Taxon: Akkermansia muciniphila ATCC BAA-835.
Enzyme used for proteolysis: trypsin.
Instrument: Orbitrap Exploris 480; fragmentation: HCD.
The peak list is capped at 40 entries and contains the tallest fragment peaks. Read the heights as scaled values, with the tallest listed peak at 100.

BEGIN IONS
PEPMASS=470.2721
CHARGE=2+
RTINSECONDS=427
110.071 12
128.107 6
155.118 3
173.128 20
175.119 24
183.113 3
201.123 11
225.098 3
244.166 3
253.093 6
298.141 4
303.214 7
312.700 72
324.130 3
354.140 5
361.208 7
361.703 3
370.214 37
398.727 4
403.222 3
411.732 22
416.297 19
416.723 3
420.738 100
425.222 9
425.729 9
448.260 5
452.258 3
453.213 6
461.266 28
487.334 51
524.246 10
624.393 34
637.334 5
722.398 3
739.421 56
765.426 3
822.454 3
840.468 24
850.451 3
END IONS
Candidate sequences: {"VTDHALKR": "almost certain, 99%"}
Modifications: none
Intensity explained: 92%
Bond coverage: 7 of 7
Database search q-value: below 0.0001
Neutral mass: 938.530 Da
Order not shown by the fragments: none
Labelled peaks: 175.119 y1 | 303.214 y2 | 416.297 y3 | 487.334 y4 | 624.393 y5 | 312.700 y5^2+ | 739.421 y6 | 370.214 y6^2+ | 840.468 y7 | 420.738 y7^2+ | 201.123 b2 | 453.213 b4 | 524.246 b5 | 637.334 b6 | 765.426 b7 | 722.398 y6-17 | 361.208 y6-18^2+ | 361.703 y6-17^2+ | 822.454 y7-18 | 411.732 y7-18^2+ | 183.113 b2-18 | 298.141 b3-18 | 173.128 a2 | 461.266 parent-18^2+ | 225.098 internal-DH-28 | 253.093 internal-DH | 324.130 internal-DHA | 354.140 internal-TDH | 110.071 imm H